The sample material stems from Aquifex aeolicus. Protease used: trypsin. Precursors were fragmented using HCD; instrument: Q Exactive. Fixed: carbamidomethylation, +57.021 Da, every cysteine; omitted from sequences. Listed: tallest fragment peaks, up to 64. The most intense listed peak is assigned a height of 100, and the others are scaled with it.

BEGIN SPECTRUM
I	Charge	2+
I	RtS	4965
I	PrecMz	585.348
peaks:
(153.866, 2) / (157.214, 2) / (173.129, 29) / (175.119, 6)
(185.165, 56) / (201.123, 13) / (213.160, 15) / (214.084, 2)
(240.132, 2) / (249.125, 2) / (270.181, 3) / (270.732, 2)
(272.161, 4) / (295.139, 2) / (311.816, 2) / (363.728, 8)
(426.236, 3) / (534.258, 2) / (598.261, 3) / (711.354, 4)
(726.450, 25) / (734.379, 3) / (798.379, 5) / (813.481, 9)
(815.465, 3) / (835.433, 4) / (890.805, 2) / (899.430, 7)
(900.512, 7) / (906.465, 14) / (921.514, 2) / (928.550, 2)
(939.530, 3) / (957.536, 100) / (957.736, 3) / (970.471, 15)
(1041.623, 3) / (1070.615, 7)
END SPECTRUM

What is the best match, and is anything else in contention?
- VIGSSPEILVR, probability 0.99

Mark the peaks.
957.54: y9
185.17: a2
726.45: y6
213.16: b2
813.48: y7
363.73: y6²⁺
900.51: y8
1070.62: y10
175.12: y1
939.53: y9-H2O
426.24: b5-H2O
270.18: b3
Likely interfering peptide: TVATSIEM(ox)FR [z=2] - b2 201.12, b3 272.16, y4 598.26, y6 798.38, y7 899.43, y8 970.47